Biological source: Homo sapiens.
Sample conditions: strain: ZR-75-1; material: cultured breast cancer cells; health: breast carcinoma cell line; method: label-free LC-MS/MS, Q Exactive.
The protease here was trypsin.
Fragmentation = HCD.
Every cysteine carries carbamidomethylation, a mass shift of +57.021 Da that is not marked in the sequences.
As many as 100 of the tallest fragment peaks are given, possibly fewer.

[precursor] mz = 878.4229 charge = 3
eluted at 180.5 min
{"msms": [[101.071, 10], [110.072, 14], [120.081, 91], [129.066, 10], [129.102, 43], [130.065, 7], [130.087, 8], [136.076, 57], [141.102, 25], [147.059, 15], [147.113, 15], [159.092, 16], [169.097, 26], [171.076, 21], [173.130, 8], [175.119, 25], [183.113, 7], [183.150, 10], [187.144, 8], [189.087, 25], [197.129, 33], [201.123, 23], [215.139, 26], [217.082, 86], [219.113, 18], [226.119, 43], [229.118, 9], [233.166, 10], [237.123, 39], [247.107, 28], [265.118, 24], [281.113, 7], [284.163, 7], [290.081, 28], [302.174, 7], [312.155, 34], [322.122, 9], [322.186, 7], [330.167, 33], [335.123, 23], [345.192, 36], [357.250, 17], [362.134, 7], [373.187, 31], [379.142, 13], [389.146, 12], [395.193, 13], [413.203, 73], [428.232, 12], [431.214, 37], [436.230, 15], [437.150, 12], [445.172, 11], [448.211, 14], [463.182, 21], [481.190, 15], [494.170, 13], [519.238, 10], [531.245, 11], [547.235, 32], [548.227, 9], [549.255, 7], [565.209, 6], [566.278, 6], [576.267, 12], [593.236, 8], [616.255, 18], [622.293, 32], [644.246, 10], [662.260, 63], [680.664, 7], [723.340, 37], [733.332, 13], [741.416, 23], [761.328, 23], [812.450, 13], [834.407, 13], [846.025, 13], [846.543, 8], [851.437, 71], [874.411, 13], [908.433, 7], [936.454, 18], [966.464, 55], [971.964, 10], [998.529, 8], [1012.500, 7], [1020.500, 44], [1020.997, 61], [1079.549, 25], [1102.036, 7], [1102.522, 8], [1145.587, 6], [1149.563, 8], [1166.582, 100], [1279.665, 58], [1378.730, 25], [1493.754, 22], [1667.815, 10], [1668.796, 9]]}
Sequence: [+43.0058]-TDITYPAGFMDVISIDKTGENFR
Confidence: very high
Elemental formula: C116H177N29O39S
Error: -0.4 ppm
Matched intensity: 35%
Cleavages seen: 12 of 22
Source protein: Small ribosomal subunit protein eS4, X isoform (RPS4X, P62701)
Location: 78-100
Order not shown by the fragments: T1-M10, G19-E20
Fragment ions: 120.08 = immonium F; 136.08 = immonium Y; 175.12 = y1; 226.12 = internal-PAG; 312.16 = internal-DIT-H2O; 322.19 = y2; 330.17 = internal-DIT; 373.19 = internal-PAGF; 436.23 = y3; 622.29 = y5; 723.34 = y6; 834.41 = y7-NH3; 851.44 = y7; 966.46 = y8; 1079.55 = y9; 1149.56 = y10-NH3; 1166.58 = y10; 1279.67 = y11; 1378.73 = y12; 1493.75 = y13